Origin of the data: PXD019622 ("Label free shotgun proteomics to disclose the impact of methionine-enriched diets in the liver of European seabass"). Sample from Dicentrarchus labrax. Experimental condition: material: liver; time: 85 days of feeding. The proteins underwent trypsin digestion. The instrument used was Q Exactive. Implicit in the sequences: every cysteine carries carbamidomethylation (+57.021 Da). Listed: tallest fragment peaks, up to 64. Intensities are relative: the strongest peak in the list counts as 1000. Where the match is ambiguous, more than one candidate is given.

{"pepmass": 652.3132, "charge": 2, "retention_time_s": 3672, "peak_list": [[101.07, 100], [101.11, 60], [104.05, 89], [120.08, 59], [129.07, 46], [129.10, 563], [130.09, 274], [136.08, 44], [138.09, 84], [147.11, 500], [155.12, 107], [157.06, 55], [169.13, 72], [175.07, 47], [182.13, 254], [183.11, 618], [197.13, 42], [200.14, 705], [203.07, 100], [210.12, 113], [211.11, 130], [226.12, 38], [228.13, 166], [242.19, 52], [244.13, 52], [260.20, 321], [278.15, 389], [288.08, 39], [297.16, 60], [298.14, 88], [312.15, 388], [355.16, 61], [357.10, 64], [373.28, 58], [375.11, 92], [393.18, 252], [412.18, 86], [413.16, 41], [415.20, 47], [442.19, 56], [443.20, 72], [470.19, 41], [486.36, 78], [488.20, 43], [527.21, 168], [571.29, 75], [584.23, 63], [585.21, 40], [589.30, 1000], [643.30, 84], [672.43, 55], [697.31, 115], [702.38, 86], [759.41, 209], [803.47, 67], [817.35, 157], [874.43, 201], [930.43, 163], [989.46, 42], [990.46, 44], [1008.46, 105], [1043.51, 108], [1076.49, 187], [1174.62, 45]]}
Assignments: y1 +K = 147.11 | y2 +M = 278.15 | y3 +D = 393.18 | y5 +PV = 589.30 | y6 +L = 702.38 | y7 +G = 759.41 | y8 +N(+0.98) = 874.43 | y9 +D = 989.46 | y10 +S = 1076.49 | b2 +QV = 228.13 | y1-H2O = 129.10 | y1-NH3 = 130.09 | y5-H2O = 571.29 | b2-H2O = 210.12 | b2-NH3 = 211.11 | b3-H2O = 297.16 | b3-NH3 = 298.14 | b4-H2O = 412.18 | b4-NH3 = 413.16 | b5-H2O = 527.21 | b6-H2O = 584.23 | b6-NH3 = 585.21 | b7-H2O = 697.31 | b10-H2O = 1008.46 | a1 = 101.07 | a2 = 200.14 | prec-H2O(2+) = 643.30 | int PV-CO = 169.13 | int SD-CO = 175.07 | int PV = 197.13 | int SD = 203.07 | int DN(+0.98)G = 288.08 | int PVD = 312.15 | int SDN(+0.98)G = 375.11 | int PVDM = 443.20 | imm. K = 101.11 | imm. M = 104.05 | y9+i = 990.46
What it could be:
* QVSDN(+0.98)GLPVDMK, probability 99%
Mass error: -0.6 ppm
Share of listed intensity explained: 71%
Measured neutral mass: 1302.612 Da
Order not fixed by the main ion series: Q1-V2, P8-V9